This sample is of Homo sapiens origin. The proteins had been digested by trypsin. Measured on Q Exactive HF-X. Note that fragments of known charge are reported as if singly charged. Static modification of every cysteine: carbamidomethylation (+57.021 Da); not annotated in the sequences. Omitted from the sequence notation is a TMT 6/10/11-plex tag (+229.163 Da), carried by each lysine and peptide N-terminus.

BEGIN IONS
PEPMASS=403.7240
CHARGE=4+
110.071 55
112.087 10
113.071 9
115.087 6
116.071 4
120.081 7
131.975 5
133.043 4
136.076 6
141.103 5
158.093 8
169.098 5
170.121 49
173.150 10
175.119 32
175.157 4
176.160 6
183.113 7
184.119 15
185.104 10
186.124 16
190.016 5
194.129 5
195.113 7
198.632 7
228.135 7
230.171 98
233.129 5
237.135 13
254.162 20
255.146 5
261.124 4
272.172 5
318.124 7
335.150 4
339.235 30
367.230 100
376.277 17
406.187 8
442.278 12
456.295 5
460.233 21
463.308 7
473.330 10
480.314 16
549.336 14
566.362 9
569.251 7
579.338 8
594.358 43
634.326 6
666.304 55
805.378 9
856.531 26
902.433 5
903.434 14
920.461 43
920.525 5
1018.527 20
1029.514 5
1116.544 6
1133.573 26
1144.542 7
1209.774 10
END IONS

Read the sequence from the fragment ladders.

The precursor has m/z 403.7240 and charge 4+, which gives a neutral mass of 1610.867 Da.

The y-ion series, read from the C-terminus, with a start of 19.018 (water plus a proton):
y1 175.119: +156.101 = R
y2 335.150: +160.031 = C(+57.02)
y3 406.187: +71.037 = A
y4 569.251: +163.064 = Y
y5 666.304: +97.053 = P
y(n) 1018.527: +352.223 = a gap, not read here
Mass difference, last y ion to MH+: 593.35 = a gap, not read here

b ladder from the N-terminus, baseline proton = 1.007:
b1 367.230: +366.223 = H with the terminal +229.16
b2 480.314: +113.084 = L/I
b3 594.358: +114.044 = N

The steps fix HLN[352.223]PYACR, where a mass stands for residues that they leave open. L = Leu or Ile.

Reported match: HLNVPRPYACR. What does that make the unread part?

VPR accounts for the 352.223 gap (calc. 352.222).
Calculated mass 1610.867 Da; observed 1610.867 Da.

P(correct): 99%
Assignments:
  175.119 y(1) +R
  335.150 y(2) +C
  406.187 y(3) +A
  569.251 y(4) +Y
  666.304 y(5) +P
  460.233 y(7)^2 +PR
  1018.527 y(8) +V
  367.230 b(1) +H
  184.119 b(1)^2
  480.314 b(2) +L
  594.358 b(3) +N
  158.093 y(1)-17
  318.124 y(2)-17
  805.378 y(6)-17
  902.433 y(7)-17
  339.235 a(1)
  566.362 a(3)
  228.135 int LN
  233.129 int PY-28
  254.162 int PR
  261.124 int PY
  110.071 H immonium
  112.087 R-17 immonium
  133.043 C(cam) immonium
  136.076 Y immonium
  230.171 intact tag